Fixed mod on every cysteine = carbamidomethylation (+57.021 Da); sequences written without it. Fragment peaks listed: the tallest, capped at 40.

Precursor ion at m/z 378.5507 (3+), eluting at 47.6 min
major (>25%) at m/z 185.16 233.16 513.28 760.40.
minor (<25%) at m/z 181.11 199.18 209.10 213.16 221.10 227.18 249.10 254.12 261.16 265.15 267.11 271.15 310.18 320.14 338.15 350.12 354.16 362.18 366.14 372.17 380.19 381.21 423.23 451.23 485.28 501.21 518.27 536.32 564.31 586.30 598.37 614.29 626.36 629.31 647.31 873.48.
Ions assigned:
* 233.16 = a2
* 261.16 = b2
* 310.18 = y2
* 320.14 = int. EHA-H2O
* 338.15 = int. EHA
* 362.18 = int. LEH-H2O
* 372.17 = int. HAY
* 380.19 = int. LEH
* 381.21 = y3
* 451.23 = int. LEHA
* 501.21 = int. EHAY
* 518.27 = y4
* 629.31 = y5-H2O
* 647.31 = y5
* 760.40 = y6
* 873.48 = y7
Candidate: IFLLEHAYK, probability 99%
Modified residues: none | Precursor mass error: +1.9 ppm | Intensity explained: 46% | Taxon: Leishmania mexicana | Residues whose order the peaks leave open: I1-F2, Y8-K9

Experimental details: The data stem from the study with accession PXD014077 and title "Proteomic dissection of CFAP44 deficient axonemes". The sample is from Leishmania mexicana MHOM/GT/2001/U1103. Recorded for this sample: strain: MHOM/GT/2001/U1103 Cas9 T7; material: flagellar skeletons (axonemes) of promastigotes; genotype: parental (Cas9 T7); extract: detergent- and salt-insoluble flagellar skeleton fraction. The protease used was trypsin. Mass spectrometer: Q Exactive. Fragmentation method: HCD.